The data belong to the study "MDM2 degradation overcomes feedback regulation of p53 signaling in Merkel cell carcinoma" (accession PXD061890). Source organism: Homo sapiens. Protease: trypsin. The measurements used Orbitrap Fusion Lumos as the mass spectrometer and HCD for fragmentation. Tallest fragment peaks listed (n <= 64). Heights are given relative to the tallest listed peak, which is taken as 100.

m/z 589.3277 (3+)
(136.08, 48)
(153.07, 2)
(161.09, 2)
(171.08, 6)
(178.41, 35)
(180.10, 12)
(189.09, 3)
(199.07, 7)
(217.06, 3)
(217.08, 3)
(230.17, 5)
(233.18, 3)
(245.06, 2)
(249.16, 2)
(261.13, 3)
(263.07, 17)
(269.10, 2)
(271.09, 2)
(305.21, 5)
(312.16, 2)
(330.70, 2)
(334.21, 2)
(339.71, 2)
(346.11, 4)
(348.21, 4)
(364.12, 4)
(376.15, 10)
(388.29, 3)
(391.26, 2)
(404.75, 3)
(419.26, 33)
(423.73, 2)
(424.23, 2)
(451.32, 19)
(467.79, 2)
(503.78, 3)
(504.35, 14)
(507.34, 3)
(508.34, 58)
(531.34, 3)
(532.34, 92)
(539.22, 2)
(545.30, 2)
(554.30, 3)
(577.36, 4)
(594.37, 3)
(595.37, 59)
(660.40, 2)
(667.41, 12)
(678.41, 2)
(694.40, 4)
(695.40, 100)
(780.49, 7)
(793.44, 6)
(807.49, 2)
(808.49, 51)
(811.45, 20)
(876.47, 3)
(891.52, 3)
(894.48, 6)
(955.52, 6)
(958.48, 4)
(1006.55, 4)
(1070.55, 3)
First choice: [TMTpro]-NIYLM[Oxidation]DTSGK[TMTpro] (confidence 0.99)
Calculated monoisotopic mass: 1764.9577 Da
Explained intensity: 84%
Cleavages seen: 9 of 9
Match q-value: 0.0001
Source protein: Replication protein A 70 kDa DNA-binding subunit (RPA1, P27694)
Protein positions: 345-354
Organism: Homo sapiens
Measured neutral mass: 1764.961 Da
Residues the ladder does not order: none
What each peak is:
m/z 136.08: imm. Y
m/z 161.09: TS-CO internal
m/z 171.08: TS-H2O internal
m/z 189.09: TS internal
m/z 199.07: DT-H2O internal
m/z 217.08: DT internal
m/z 261.13: LM[Oxidation] internal
m/z 263.07: M[Oxidation]D internal
m/z 305.21: tag ion
m/z 339.71: y4-H2O++
m/z 346.11: M[Oxidation]DT-H2O internal
m/z 364.12: M[Oxidation]DT internal
m/z 376.15: LM[Oxidation]D internal
m/z 391.26: a1
m/z 419.26: b1
m/z 451.32: y1
m/z 504.35: a2
m/z 508.34: y2
m/z 532.34: b2
m/z 539.22: YLM[Oxidation]D internal
m/z 577.36: y3-H2O
m/z 595.37: y3
m/z 667.41: a3
m/z 678.41: y4-H2O
m/z 695.40: b3
m/z 780.49: a4
m/z 793.44: y5-H2O
m/z 808.49: b4
m/z 811.45: y5
m/z 891.52: b5-CH4SO
m/z 894.48: y6-CH4SO
m/z 955.52: b5
m/z 958.48: y6
m/z 1006.55: b6-CH4SO
m/z 1070.55: b6